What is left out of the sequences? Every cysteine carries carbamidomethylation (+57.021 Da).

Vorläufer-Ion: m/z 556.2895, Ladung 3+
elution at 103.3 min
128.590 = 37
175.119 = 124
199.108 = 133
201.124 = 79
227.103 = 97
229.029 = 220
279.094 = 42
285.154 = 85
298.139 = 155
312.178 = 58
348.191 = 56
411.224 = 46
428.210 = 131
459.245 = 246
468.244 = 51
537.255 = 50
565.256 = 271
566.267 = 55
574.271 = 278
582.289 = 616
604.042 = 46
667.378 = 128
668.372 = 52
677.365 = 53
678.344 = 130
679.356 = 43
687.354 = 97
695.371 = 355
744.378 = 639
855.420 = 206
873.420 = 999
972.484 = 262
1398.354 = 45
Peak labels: 175.12: y1; 199.11: a2; 227.10: b2; 285.15: internal-LGN; 298.14: b3; 312.18: y2; 411.22: b4; 428.21: y7-H2O 2+; 459.25: y3; 468.24: b5; 565.26: b6-NH3; 574.27: y4; 582.29: b6; 667.38: a7; 677.37: b7-H2O; 678.34: b7-NH3; 687.35: y5; 695.37: b7; 744.38: y6; 873.42: y7; 972.48: y8
Match: PEALGNLVEGLDFHR 0.99
Formula: C74H115N21O23
Calculated monoisotopic mass: 1665.8475 Da
Error: -0.5 ppm
Share of listed intensity explained: 84%
Source protein: Calcium/calmodulin-dependent protein kinase type II subunit alpha (CAMK2A, Q9UQM7)
Position in protein: 382-396
Cleavage: one end was not made by the enzyme
Residues the ladder does not order: P1-E2

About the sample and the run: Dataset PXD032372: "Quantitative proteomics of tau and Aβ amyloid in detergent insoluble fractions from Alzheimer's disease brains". The sample was prepared from Homo sapiens. 1% sarkosyl extraction of frontal cortex, 100,000g pellet, trypsin or Lys-N digestion, stable isotope labelled standards, label-free LC-MS/MS on Orbitrap. Conditions of this sample: material: frontal cortex; clinical group: Alzheimer's disease. Digestion enzyme: trypsin. The fragmentation method was HCD, and the measurements were made on Orbitrap Eclipse.